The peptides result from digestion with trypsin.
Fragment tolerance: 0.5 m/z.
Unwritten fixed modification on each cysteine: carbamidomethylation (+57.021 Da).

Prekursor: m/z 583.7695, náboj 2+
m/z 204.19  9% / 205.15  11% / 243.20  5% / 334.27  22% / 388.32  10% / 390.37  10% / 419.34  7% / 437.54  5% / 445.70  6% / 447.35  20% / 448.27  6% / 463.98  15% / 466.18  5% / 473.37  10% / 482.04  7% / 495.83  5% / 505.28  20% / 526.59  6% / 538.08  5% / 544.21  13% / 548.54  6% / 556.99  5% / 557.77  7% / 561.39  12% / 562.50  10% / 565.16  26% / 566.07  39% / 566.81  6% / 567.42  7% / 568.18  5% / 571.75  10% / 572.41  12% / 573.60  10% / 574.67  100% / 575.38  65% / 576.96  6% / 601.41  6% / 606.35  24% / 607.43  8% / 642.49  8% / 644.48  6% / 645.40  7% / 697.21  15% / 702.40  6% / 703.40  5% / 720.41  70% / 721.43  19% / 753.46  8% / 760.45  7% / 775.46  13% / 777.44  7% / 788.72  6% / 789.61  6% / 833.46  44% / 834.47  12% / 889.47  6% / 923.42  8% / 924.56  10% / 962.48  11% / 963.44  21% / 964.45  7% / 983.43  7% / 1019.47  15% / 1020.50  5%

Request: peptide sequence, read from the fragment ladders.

The precursor at m/z 583.7695, charge 2+, has a neutral mass of 1165.524 Da.

For the y series, read from the C-terminus and start from water plus a proton (19.018):
y2 204.19: +185.17 = a gap (could be A + N, or G + K/Q, in either order)
y 390.37: +186.18 = a gap (could be W, or A + D, or E + G, or S + V, in either order)
y 505.28: +114.91 = D
y 606.35: +101.07 = T
y 720.41: +114.06 = N
y 833.46: +113.05 = L/I
y 962.48: +129.02 = E
y 1019.47: +56.99 = G
Gap from the last y ion to MH+: 147.06 = F

The b series goes from the N-terminus, and its starting value is a proton (1.007):
b2 205.15: +204.14 = a gap (could be F + G, or G + M(+15.99), in either order)
b3 334.27: +129.12 = E
b4 447.35: +113.08 = L/I
b5 561.39: +114.04 = N
b7 777.44: +216.05 = a gap (could be D + T, or E + S, in either order)
b 963.44: +186.00 = a gap (could be W, or A + D, or E + G, or S + V, in either order)
b 1020.50: +57.06 = G
Delta (MH+ - H2O - last b): 128.02 = K/Q

The steps fix FGELNTD[186.00]G(K/Q), where a mass stands for residues that they leave open. L stands for leucine or isoleucine, which have the same mass.

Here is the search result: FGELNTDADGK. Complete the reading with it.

Gap 186.00 -> AD (186.064)
Peptide mass: 1165.525 Da (calculated).

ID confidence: 99%
What each peak is: y2 (204.19) | y4 (390.37) | y5 (505.28) | y6 (606.35) | y7 (720.41) | y8 (833.46) | y9 (962.48) | y10 (1019.47) | b2 (205.15) | b3 (334.27) | b4 (447.35) | b5 (561.39) | b7 (777.44) | b9 (963.44) | b10 (1020.50) | y7-18 (702.40) | b5-17 (544.21) | b6-18 (644.48) | b6-17 (645.40) | b7-17 (760.45) | a4 (419.34) | precursor-18^2 (574.67) | b4 iso1 (448.27) | y6 iso1 (607.43) | y7 iso1 (721.43) | y8 iso1 (834.47) | b9 iso1 (964.45)